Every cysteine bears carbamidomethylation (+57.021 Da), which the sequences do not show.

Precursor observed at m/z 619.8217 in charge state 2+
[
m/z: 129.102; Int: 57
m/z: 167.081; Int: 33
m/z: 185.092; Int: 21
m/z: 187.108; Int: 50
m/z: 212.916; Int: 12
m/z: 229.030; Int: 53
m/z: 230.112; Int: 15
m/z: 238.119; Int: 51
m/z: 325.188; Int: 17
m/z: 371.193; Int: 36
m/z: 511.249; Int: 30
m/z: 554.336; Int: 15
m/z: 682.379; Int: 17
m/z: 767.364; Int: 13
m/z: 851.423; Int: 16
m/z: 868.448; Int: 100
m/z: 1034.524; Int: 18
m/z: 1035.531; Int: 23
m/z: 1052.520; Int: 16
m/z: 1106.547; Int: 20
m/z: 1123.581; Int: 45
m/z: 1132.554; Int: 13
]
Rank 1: KTQPVQGEPSAP
How sure: 90%
Modifications: none
Molecular formula: C53H87N15O19
Calculated monoisotopic mass: 1237.6303 Da
Share of listed intensity explained: 72%
Bond coverage: 5 of 11
Organism: Homo sapiens
Precursor neutral mass: 1237.629 Da
Residues whose order the peaks leave open: K1-V5, G7-E8, P9-S10
Ions assigned: 167.08 -> internal PS-18, 185.09 -> internal PS, 187.11 -> y2, 230.11 -> internal TQ, 325.19 -> internal QPV, 371.19 -> y4, 511.25 -> internal PVQGE, 554.34 -> b5, 682.38 -> b6, 767.36 -> y8-17, 851.42 -> b8-17, 868.45 -> b8, 1034.52 -> b10-18, 1035.53 -> b10-17, 1052.52 -> b10, 1106.55 -> b11-17, 1123.58 -> b11

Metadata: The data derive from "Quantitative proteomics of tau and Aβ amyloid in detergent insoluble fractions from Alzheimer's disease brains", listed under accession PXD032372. The sample originates from Homo sapiens. Sarkosyl-insoluble pellets from frontal cortex of Alzheimer's disease brains were analysed by quantitative proteomics to measure amyloid-beta and tau peptides and their modifications. All runs are from AD brains; there is no control group. Conditions of this sample: material: frontal cortex; clinical group: Alzheimer's disease. Proteins were proteolysed with Lys-N. Run on Orbitrap Eclipse, fragmented with HCD.